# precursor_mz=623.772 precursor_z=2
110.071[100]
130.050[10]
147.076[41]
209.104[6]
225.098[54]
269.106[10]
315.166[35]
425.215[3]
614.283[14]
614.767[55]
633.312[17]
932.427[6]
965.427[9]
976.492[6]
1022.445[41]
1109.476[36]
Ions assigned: 110.071 is imm(H), 614.767 is precursor-H2O²⁺, 225.098 is b2, 1022.445 is y9, 1109.476 is y10, 965.427 is y8
Top candidate: HSGPYNNAAC(+57.02)R (very likely)
PTMs: carbamidomethylation on C10; Formula: C50H75N19O17S; Calculated mass: 1245.5309 Da; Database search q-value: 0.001; From protein: Uncharacterized protein (PP_4387, Q88ER6); Protein positions: 51-61; Organism: Pseudomonas putida; Observed mass: 1245.529 Da

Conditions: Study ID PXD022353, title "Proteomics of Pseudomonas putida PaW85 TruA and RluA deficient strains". The biological material was derived from Pseudomonas putida KT2440. Sample conditions: strain: PaW85 (KT2440 isogenic); material: whole cells; genotype: rluA deletion; medium: M9 glucose + casamino acids; time: mid-log phase. The digesting enzyme was trypsin. Acquisition was done on LTQ Orbitrap XL.